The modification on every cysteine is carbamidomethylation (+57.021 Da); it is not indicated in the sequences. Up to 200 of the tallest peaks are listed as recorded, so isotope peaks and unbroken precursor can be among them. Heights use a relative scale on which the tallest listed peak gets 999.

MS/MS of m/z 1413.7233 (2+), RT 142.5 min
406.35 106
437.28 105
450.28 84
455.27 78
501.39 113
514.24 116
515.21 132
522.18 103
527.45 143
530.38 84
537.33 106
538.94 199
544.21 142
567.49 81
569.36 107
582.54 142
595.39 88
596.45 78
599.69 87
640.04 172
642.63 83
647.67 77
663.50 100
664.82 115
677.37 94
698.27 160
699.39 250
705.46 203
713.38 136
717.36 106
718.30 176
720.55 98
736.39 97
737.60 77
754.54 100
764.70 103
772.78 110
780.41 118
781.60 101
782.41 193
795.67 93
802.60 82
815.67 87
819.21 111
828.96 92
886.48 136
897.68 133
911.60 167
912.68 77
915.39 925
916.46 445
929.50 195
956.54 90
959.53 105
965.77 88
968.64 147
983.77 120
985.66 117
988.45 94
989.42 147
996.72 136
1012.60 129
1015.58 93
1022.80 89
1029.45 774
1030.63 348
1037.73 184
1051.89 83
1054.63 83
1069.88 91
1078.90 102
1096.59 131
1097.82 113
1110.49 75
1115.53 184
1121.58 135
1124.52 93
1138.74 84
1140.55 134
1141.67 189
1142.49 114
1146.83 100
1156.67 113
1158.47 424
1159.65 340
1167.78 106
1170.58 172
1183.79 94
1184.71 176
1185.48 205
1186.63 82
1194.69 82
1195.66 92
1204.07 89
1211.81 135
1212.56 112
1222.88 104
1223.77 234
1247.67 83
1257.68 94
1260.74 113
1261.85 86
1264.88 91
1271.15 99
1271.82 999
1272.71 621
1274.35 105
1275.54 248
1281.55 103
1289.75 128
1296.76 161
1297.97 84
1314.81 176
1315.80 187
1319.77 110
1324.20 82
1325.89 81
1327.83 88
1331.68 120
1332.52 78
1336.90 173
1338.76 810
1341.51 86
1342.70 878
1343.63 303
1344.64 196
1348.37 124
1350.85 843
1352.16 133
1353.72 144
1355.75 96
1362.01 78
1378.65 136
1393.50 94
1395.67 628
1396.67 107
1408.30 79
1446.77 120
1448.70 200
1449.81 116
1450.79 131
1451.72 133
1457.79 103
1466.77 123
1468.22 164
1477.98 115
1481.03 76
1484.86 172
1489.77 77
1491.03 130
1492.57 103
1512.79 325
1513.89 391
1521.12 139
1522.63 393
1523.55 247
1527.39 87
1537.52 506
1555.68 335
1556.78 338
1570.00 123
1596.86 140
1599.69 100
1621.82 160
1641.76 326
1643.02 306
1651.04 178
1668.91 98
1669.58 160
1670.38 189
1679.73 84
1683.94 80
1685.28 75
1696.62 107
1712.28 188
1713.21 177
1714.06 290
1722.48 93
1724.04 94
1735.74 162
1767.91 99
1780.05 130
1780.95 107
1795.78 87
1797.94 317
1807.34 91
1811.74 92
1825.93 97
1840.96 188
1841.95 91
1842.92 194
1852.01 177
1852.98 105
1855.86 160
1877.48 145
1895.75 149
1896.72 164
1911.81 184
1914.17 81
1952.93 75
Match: GTDIVLGGSWQAEVAALENPTAEQIEK
Conf.: fairly high, 90%
Modified residues: none
Calculated mass: 2825.4083 Da
Precursor mass error: +8.4 ppm
Bond coverage: 10 of 26
Protein's organism: Escherichia coli
Measured neutral mass: 2825.432 Da
Residues the ladder does not order: G1-G8, S9-W10, Q11-A12, V14-A15, P20-T21, A22-K27
Fragment annotation: 717.36 -> y6+ | 915.39 -> y8+ +PT | 1029.45 -> y9+ +N | 1158.47 -> y10+ +E | 1342.70 -> y12+ +AL | 1512.79 -> y14+ +VA | 1641.76 -> y15+ +E | 1840.96 -> y17+ +QA | 713.38 -> b8+ | 1185.48 -> b12+ | 1555.68 -> b16+ | 1797.94 -> b18+ +LE | 1911.81 -> b19+ +N | 782.41 -> b9-H2O+ | 1395.67 -> b14-H2O+ | 916.46 -> y8+ isotope | 1030.63 -> y9+ isotope | 1159.65 -> y10+ isotope | 1186.63 -> b12+ isotope | 1343.63 -> y12+ isotope | 1396.67 -> b14-H2O+ isotope | 1556.78 -> b16+ isotope | 1841.95 -> y17+ isotope

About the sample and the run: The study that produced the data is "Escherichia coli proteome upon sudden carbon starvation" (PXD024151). Origin (species): Escherichia coli. The sample: material: cells. The sample was digested using trypsin. MS instrument: LTQ Orbitrap Elite | fragmentation: CID. Low-resolution MS/MS; allow 0.5 m/z on fragment masses.